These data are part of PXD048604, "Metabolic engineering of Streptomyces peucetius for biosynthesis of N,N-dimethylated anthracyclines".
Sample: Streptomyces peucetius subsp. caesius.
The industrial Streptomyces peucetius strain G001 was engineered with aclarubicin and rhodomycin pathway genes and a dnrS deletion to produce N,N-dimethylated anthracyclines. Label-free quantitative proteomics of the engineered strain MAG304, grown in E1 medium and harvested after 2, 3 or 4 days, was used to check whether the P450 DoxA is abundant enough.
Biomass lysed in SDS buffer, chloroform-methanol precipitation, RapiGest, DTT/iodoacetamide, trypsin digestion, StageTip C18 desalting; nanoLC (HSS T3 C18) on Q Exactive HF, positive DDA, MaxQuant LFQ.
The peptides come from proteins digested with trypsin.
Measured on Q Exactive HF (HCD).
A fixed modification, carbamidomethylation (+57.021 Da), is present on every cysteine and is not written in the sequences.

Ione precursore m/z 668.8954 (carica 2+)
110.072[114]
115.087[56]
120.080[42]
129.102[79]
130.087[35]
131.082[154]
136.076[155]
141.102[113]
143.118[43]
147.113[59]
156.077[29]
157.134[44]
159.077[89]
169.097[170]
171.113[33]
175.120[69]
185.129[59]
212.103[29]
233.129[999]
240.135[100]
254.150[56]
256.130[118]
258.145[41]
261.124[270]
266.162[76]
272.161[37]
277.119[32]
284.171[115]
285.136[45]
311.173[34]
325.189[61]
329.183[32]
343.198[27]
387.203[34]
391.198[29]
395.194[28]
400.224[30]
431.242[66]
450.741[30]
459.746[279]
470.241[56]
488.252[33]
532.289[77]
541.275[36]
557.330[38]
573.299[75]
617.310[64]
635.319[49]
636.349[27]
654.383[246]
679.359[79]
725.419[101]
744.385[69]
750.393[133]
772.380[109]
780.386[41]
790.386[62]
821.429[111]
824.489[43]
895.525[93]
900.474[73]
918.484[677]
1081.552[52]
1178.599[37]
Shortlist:
1. LASAVAVAPPEALK [0.90]
Mods: none
Formula: C61H105N15O18
Precursor error: +0.0 ppm
Observed mass: 1335.776 Da
Peak identities: 129.102 = y1-H2O; 130.087 = y1-NH3; 147.113 = y1; 157.134 = a2; 185.129 = b2; 254.150 = b3-H2O; 272.161 = b3; 325.189 = b4-H2O; 343.198 = b4; 557.330 = y5; 654.383 = y6; 725.419 = y7; 824.489 = y8; 895.525 = y9